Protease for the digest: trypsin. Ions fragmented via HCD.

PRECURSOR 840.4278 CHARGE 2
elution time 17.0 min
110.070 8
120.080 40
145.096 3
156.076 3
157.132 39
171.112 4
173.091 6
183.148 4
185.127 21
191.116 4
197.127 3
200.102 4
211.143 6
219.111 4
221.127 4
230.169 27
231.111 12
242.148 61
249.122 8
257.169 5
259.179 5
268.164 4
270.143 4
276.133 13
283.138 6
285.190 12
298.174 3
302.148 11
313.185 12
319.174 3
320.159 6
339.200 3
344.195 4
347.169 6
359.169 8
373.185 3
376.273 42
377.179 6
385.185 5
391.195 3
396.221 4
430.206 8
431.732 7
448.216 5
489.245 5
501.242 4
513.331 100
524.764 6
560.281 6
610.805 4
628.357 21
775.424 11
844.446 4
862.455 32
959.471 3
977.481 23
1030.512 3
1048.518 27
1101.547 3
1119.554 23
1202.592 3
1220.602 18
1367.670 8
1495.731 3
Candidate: AIGAFTAADSFDHK(tmt)
Estimated probability: 99%
Modifications: a TMT 6/10/11-plex tag on K14 | Precursor mass error: -6.4 ppm | Explained intensity: 86% | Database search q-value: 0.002 | Precursor neutral mass: 1678.841 Da
Interpreted peaks:
110.070 8 "imm H"
120.080 40 "imm F"
145.096 3 "internal TA-CO"
156.076 3 "unknown"
157.132 39 "a2"
171.112 4 "internal IG"
173.091 6 "internal TA"
183.148 4 "unknown"
185.127 21 "b2"
191.116 4 "internal AF-CO"
197.127 3 "unknown"
200.102 4 "unknown"
211.143 6 "unknown"
219.111 4 "internal AF"
221.127 4 "internal FT-CO"
230.169 27 "whole tag"
231.111 12 "internal FT-H2O"
242.148 61 "b3"
249.122 8 "internal FT"
257.169 5 "unknown"
259.179 5 "unknown"
268.164 4 "unknown"
270.143 4 "unknown"
276.133 13 "internal GAF"
283.138 6 "unknown"
285.190 12 "a4"
298.174 3 "unknown"
302.148 11 "internal AFT-H2O"
313.185 12 "b4"
319.174 3 "unknown"
320.159 6 "internal AFT"
339.200 3 "unknown"
344.195 4 "unknown"
347.169 6 "unknown"
359.169 8 "unknown"
373.185 3 "unknown"
376.273 42 "y1"
377.179 6 "internal GAFT"
385.185 5 "unknown"
391.195 3 "internal AFTA"
396.221 4 "unknown"
430.206 8 "unknown"
431.732 7 "unknown"
448.216 5 "unknown"
489.245 5 "unknown"
501.242 4 "unknown"
513.331 100 "y2"
524.764 6 "y7++"
560.281 6 "y8++"
610.805 4 "y9++"
628.357 21 "y3"
775.424 11 "y4"
844.446 4 "y5-H2O"
862.455 32 "y5"
959.471 3 "y6-H2O"
977.481 23 "y6"
1030.512 3 "y7-H2O"
1048.518 27 "y7"
1101.547 3 "y8-H2O"
1119.554 23 "y8"
1202.592 3 "y9-H2O"
1220.602 18 "y9"
1367.670 8 "y10"
1495.731 3 "y12"